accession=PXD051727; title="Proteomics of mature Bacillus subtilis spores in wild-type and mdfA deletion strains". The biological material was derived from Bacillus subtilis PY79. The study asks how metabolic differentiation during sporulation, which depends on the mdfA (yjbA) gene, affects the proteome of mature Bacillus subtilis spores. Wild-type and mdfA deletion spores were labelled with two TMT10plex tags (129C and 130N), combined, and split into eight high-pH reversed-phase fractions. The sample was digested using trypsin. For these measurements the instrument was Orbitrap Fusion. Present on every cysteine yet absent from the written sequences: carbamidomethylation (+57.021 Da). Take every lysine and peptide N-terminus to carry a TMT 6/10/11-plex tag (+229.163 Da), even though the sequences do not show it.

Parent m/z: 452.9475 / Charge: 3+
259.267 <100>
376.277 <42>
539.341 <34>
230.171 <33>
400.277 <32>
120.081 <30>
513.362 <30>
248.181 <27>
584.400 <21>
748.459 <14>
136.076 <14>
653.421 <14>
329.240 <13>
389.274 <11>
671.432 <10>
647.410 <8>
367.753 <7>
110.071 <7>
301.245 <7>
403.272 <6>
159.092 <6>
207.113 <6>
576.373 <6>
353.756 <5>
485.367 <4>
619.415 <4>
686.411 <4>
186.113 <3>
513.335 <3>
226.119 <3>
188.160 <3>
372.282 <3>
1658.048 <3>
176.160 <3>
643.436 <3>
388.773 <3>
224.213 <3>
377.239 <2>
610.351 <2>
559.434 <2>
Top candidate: VALASFYK
Est. probability: 0.99
Next best: none found
PTMs: only the fixed ones | Calculated mass: 1355.8219 Da | Error: -0.9 ppm | Matched intensity: 55% | Bonds covered: 7 of 7 | Residues whose order the peaks leave open: none
Peak labels: 376.28: y1, 539.34: y2, 686.41: y3, 329.24: b1, 400.28: b2, 513.36: b3, 584.40: b4, 671.43: b5, 653.42: b5-H2O, 301.25: a1, 372.28: a2, 485.37: a3, 643.44: a5, 120.08: F immonium, 136.08: Y immonium, 230.17: tag ion